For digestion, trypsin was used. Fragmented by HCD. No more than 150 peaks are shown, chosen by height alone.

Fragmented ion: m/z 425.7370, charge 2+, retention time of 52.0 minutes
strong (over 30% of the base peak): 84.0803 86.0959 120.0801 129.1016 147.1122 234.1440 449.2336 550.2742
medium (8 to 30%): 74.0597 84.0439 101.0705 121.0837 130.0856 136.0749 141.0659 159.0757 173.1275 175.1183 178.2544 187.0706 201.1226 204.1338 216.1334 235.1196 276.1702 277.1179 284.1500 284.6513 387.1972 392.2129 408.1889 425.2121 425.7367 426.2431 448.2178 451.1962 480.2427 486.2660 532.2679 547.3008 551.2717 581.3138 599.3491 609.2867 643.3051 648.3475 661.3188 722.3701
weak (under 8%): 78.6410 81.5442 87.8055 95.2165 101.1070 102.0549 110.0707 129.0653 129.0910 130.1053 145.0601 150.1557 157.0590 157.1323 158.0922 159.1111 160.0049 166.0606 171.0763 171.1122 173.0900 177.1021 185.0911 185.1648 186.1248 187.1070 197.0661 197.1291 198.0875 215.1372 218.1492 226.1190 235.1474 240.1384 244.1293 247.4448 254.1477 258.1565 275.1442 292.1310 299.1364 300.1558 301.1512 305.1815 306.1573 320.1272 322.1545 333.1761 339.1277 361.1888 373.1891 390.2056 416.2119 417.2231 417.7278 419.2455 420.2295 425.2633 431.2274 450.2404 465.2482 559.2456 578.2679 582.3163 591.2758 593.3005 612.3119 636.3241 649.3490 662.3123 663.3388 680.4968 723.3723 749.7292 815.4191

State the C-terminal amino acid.
It is lysine (K).

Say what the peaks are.
m/z 147.1122: y1
m/z 204.1338: y2
m/z 333.1761: y3
m/z 480.2427: y4
m/z 609.2867: y5
m/z 722.3701: y6
m/z 129.1016: y1-18
m/z 130.0856: y1-17
m/z 186.1248: y2-18
m/z 187.1070: y2-17
m/z 591.2758: y5-18
m/z 101.1070: a1
m/z 417.2231: precursor-17^2
m/z 425.7367: precursor^2
m/z 84.0439: immonium E-18
m/z 84.0803: immonium K-17
m/z 86.0959: immonium L/I
m/z 102.0549: immonium E
m/z 120.0801: immonium F
m/z 121.0837: immonium F M+1
m/z 130.1053: y1-18 M+1
m/z 417.7278: precursor-17^2 M+1
m/z 723.3723: y6 M+1

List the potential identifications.
* KIEFEGK, probability 99%

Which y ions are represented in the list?
y1, y2, y3, y4, y5 and y6.